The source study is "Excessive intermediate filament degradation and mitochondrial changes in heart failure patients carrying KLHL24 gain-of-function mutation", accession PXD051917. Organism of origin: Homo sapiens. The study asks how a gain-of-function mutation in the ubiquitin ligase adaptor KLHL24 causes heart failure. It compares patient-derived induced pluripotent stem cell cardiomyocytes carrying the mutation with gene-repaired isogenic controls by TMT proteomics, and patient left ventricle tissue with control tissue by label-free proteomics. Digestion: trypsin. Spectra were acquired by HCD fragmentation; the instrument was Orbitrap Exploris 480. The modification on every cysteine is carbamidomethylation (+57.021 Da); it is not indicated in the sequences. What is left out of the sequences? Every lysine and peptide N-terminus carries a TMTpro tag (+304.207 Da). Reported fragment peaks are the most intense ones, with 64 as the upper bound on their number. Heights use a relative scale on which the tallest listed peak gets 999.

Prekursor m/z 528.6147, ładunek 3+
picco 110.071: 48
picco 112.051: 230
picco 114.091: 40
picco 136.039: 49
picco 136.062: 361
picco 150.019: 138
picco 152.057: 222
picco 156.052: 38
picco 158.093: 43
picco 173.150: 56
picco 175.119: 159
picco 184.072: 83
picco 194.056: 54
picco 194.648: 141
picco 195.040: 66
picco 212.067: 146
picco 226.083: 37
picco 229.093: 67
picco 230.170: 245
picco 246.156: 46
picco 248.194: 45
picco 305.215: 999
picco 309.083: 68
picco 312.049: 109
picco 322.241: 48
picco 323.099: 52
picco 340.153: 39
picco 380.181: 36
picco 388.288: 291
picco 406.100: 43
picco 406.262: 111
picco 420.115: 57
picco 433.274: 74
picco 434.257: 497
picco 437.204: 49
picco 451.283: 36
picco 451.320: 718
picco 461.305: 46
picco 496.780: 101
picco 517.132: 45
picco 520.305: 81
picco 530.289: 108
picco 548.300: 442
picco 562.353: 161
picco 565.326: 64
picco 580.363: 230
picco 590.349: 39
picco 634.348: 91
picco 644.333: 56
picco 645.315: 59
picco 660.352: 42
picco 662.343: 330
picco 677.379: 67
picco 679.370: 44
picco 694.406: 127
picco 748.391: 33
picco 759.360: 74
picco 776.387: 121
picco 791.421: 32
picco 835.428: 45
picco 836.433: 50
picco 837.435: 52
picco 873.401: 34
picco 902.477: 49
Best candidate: ENNNNNEK 99%
PTMs: only the fixed ones
Bond coverage: 7 of 7
From protein: Coilin (COIL, P38432)
Organism: Homo sapiens
Precursor neutral mass: 1582.822 Da
Order not shown by the fragments: none
Peak identities:
picco 110.071: 48 <?>
picco 112.051: 230 <?>
picco 114.091: 40 <?>
picco 136.039: 49 <?>
picco 136.062: 361 <?>
picco 150.019: 138 <?>
picco 152.057: 222 <?>
picco 156.052: 38 <?>
picco 158.093: 43 <?>
picco 173.150: 56 <?>
picco 175.119: 159 <?>
picco 184.072: 83 <?>
picco 194.056: 54 <?>
picco 194.648: 141 <?>
picco 195.040: 66 <?>
picco 212.067: 146 <?>
picco 226.083: 37 <?>
picco 229.093: 67 <NN internal>
picco 230.170: 245 <?>
picco 246.156: 46 <?>
picco 248.194: 45 <?>
picco 305.215: 999 <tag ion>
picco 309.083: 68 <?>
picco 312.049: 109 <?>
picco 322.241: 48 <?>
picco 323.099: 52 <?>
picco 340.153: 39 <?>
picco 380.181: 36 <?>
picco 388.288: 291 <?>
picco 406.100: 43 <?>
picco 406.262: 111 <a1>
picco 420.115: 57 <?>
picco 433.274: 74 <?>
picco 434.257: 497 <b1>
picco 437.204: 49 <?>
picco 451.283: 36 <?>
picco 451.320: 718 <y1>
picco 461.305: 46 <?>
picco 496.780: 101 <?>
picco 517.132: 45 <?>
picco 520.305: 81 <a2>
picco 530.289: 108 <b2-18>
picco 548.300: 442 <b2>
picco 562.353: 161 <y2-18>
picco 565.326: 64 <?>
picco 580.363: 230 <y2>
picco 590.349: 39 <?>
picco 634.348: 91 <a3>
picco 644.333: 56 <b3-18>
picco 645.315: 59 <b3-17>
picco 660.352: 42 <?>
picco 662.343: 330 <b3>
picco 677.379: 67 <y3-17>
picco 679.370: 44 <?>
picco 694.406: 127 <y3>
picco 748.391: 33 <a4>
picco 759.360: 74 <b4-17>
picco 776.387: 121 <b4>
picco 791.421: 32 <y4-17>
picco 835.428: 45 <?>
picco 836.433: 50 <?>
picco 837.435: 52 <?>
picco 873.401: 34 <b5-17>
picco 902.477: 49 <?>